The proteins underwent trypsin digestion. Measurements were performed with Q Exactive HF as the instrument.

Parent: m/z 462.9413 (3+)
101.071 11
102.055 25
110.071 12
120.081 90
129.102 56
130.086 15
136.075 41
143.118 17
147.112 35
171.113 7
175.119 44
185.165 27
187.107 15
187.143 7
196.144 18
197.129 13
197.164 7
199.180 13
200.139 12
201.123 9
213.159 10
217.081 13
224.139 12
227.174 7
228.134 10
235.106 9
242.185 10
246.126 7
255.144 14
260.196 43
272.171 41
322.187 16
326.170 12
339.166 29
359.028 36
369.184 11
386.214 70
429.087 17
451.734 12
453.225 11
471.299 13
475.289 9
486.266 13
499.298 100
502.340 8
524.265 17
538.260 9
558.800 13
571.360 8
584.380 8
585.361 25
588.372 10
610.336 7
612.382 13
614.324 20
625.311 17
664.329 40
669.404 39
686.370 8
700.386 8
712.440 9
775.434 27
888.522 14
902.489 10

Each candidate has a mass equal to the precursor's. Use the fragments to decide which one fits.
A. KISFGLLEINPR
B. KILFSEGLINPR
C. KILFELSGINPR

KILFSEGLINPR (B). Matches (b and y ions) = 6 for A, 10 for B and 7 for C.

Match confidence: near certain
Matched peaks: {"y1": 175.119, "y2": 272.171, "y3": 386.214, "y4": 499.298, "y5": 612.382, "y6": 669.404, "b2": 242.185, "b4": 502.340, "b7": 775.434, "b8": 888.522, "y2-17": 255.144, "y3-17": 369.184, "b5-18": 571.360, "imm(E)": 102.055, "imm(F)": 120.081}
Further peaks fit a co-eluting peptide: RISEQFTAMFR, charge 3, m/z 462.57; its peaks: y2 322.187, y3 453.225, b4 486.266, y4 524.265, b5 614.324, y5 625.311